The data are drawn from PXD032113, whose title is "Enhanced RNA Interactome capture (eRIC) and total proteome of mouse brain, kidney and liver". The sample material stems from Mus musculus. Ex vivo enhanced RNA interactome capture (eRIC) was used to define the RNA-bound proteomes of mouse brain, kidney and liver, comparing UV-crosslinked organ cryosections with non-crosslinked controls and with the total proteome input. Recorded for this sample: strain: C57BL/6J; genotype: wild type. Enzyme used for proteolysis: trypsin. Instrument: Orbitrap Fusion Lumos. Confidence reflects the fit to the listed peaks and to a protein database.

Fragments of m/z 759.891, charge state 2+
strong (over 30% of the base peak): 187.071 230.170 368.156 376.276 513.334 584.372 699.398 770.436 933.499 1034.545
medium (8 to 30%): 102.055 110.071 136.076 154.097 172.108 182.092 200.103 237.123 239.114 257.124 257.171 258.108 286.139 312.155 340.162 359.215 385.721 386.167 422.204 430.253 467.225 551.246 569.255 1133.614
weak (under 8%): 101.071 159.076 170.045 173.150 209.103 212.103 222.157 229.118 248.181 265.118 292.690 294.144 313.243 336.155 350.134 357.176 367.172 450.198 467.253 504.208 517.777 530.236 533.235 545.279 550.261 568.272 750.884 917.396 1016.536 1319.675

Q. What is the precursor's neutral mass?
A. 1517.767 Da [(m/z − 1.00728) × 2].

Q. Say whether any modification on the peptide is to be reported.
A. Yes, it carries a TMT 6/10/11-plex tag on K12.

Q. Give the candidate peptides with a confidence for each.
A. QAGEVTYADAHK[TMT6plex], secure, 99%

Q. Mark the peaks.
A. a1 (101.071), immonium E (102.055), immonium H (110.071), immonium Y (136.076), internal GE-CO (159.076), a2 (172.108), b2-H2O (182.092), internal GE (187.071), b2 (200.103), internal AH (209.103), internal EV (229.118), intact tag (230.170), internal TY-CO (237.123), b3-H2O (239.114), b3 (257.124), internal AGE (258.108), internal TY (265.118), internal GEV (286.139), internal TYA (336.155), internal YAD (350.134), internal AGEV (357.176), b4-H2O (368.156), y1 (376.276), b4 (386.167), b5-H2O (467.225), y6++ (467.253), y2 (513.334), y7++ (517.777), b6-H2O (568.272), b6-NH3 (569.255), y3 (584.372), y4 (699.398), precursor-H2O++ (750.884), y5 (770.436), b9-H2O (917.396), y6 (933.499), y7-H2O (1016.536), y7 (1034.545), y8 (1133.614), y10 (1319.675)

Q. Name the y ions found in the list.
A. y1, y2, y3, y4, y5, y6, y7, y8 and y10.

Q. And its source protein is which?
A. Serine/arginine-rich splicing factor 4 (Srsf4, Q8VE97), residues 126 to 137; number of other genes with the same peptide: 1.

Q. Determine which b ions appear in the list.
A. b2, b3 and b4.